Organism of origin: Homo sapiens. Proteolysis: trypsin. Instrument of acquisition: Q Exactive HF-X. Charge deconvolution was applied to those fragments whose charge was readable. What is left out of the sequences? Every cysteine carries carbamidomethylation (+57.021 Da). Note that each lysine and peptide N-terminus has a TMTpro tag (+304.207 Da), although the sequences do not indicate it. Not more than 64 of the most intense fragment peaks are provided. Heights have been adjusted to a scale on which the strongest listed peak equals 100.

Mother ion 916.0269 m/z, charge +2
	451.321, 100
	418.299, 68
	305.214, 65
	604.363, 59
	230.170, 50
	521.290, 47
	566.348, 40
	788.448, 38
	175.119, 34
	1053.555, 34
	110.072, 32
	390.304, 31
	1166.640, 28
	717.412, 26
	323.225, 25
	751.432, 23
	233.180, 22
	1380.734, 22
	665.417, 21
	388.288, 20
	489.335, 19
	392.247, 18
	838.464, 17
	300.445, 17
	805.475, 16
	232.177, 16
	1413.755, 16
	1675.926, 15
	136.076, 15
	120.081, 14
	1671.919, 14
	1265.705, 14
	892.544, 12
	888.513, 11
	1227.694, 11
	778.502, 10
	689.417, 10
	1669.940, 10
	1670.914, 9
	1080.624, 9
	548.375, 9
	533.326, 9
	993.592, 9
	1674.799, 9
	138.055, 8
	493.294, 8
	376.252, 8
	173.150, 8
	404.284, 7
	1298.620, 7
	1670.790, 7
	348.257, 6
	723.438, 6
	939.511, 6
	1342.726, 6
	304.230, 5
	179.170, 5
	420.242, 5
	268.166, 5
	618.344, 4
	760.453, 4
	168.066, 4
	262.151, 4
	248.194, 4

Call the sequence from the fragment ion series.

At charge 2+, a precursor m/z of 916.0269 gives a neutral mass of 1830.039 Da.

From the C-terminus, the y series, with water plus one proton (19.018) as its origin:
y1 451.321: +432.303 = K(+304.21)
y2 566.348: +115.027 = a gap consistent with D
y3 665.417: +99.069 = V
y4 778.502: +113.085 = L/I
y5 892.544: +114.042 = N
y6 993.592: +101.048 = T
y7 1080.624: +87.032 = S
y8 1227.694: +147.070 = F
y9 1342.726: +115.032 = D
y10 1413.755: +71.029 = A
Gap between the last y ion and the whole peptide (MH+): 417.29 = L/I with the terminal +304.21

b ladder as read from the N-terminus, with a proton (1.007) as the base:
b1 418.299: +417.292 = L/I with the terminal +304.21
b2 489.335: +71.036 = A
b3 604.363: +115.028 = D
b4 751.432: +147.069 = F
b5 838.464: +87.032 = S
b6 939.511: +101.047 = T
b7 1053.555: +114.044 = N
b8 1166.640: +113.085 = L/I
b9 1265.705: +99.065 = V
b10 1380.734: +115.029 = a gap consistent with D
Gap between the last b ion and the whole peptide (MH+, less water): 432.30 = K(+304.21)

Sequence with mass gaps: LADFSTNLV[115.029]K. Any L could be I.

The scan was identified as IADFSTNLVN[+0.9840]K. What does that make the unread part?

The gap of 115.029 is N[+0.9840], calculated 115.027.
The whole peptide comes to 1830.038 Da, against 1830.039 measured.

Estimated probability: 99%
Assigned peaks:
ion	m/z
y1	451.321
y2	566.348
y3	665.417
y4	778.502
y5	892.544
y6	993.592
y7	1080.624
y8	1227.694
y9	1342.726
y10	1413.755
b1	418.299
b2	489.335
b3	604.363
b4	751.432
b5	838.464
b6	939.511
b7	1053.555
b8	1166.640
b9	1265.705
b10	1380.734
a1	390.304
a4	723.438
imm(F)	120.081
tag ion	305.214